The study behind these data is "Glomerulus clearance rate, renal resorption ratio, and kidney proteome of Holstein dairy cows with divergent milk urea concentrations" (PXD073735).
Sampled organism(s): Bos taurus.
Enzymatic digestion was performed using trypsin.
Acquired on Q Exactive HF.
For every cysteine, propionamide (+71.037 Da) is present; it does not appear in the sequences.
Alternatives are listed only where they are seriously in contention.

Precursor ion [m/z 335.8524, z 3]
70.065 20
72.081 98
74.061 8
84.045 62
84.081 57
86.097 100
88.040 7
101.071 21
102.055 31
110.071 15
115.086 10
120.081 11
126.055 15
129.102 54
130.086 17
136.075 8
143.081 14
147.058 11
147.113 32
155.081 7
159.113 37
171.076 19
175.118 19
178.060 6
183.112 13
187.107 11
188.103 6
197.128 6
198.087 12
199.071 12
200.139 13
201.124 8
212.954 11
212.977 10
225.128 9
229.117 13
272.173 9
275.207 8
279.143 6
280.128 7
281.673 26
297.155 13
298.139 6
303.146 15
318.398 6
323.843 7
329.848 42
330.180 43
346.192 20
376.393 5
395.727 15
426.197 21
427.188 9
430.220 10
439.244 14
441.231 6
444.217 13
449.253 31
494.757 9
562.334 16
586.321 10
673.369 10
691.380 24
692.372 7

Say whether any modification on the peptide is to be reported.
None to report.

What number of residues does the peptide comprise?
Residues: 8.

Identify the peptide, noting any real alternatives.
QSVELCKK 99%

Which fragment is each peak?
{"y1": 147.113, "y1++": 74.061, "y2": 275.207, "y3": 449.253, "y3++": 225.128, "y4": 562.334, "y4++": 281.673, "y5": 691.380, "y5++": 346.192, "y6++": 395.727, "y7++": 439.244, "b4": 444.217, "b7++": 430.220, "y1-H2O": 129.102, "y1-NH3": 130.086, "y5-H2O": 673.369, "b2-H2O": 198.087, "b2-NH3": 199.071, "b3-H2O": 297.155, "b3-NH3": 298.139, "b4-H2O": 426.197, "b4-NH3": 427.188, "a1": 101.071, "a2": 188.103, "precursor-H2O+++": 329.848, "precursor-NH3+++": 330.180, "internal-SV-CO": 159.113, "internal-SV": 187.107, "internal-VE-CO": 201.124, "internal-VE": 229.117, "internal-CK": 303.146, "immonium V": 72.081, "immonium E-H2O": 84.045, "immonium K-NH3": 84.081, "immonium L/I": 86.097, "immonium E": 102.055}

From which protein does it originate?
Clathrin heavy chain 1 (CLTC, P49951), residues 1523 to 1530.